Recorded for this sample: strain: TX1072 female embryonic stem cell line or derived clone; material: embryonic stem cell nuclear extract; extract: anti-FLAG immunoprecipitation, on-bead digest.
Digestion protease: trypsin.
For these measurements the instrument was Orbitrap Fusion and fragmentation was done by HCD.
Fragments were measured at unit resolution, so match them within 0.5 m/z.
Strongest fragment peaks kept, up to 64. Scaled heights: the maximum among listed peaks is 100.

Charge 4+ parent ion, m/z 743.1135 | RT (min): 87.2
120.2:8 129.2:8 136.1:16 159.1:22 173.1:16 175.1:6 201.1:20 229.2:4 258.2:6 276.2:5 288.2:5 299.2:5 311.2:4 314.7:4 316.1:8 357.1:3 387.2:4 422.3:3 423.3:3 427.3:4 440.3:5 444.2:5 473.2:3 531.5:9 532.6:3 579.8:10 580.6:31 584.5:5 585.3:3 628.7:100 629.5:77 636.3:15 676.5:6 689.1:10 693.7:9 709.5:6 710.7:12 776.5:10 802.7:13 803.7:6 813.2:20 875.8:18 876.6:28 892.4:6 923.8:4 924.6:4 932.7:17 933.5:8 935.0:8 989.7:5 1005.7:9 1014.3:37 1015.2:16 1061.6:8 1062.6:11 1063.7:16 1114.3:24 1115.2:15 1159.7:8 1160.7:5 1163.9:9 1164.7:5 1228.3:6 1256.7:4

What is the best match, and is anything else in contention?
AEWEQVTVYLFCDDHKLQQYALNR
Est. probability: 99%

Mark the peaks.
175.1 y1, 473.2 y4, 636.3 y5, 892.4 y7, 1005.7 y8, 802.7 y13^2+, 875.8 y14^2+, 584.5 y14^3+, 1014.3 y16^2+, 676.5 y16^3+, 1063.7 y17^2+, 709.5 y17^3+, 1114.3 y18^2+, 1163.9 y19^2+, 201.1 b2, 387.2 b3, 173.1 a2, 693.7 y11^2+ or b17^3+, 932.7 y15^2+ or b23^3+, 120.2 F immonium, 136.1 Y immonium, 159.1 W immonium

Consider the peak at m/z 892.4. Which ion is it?
m/z 892.4 is y7: the last 7 residues (QQYALNR), charge 1+.

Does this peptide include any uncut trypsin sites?
Cleavage was missed after K16, for a total of 1.

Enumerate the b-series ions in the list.
b2 and b3.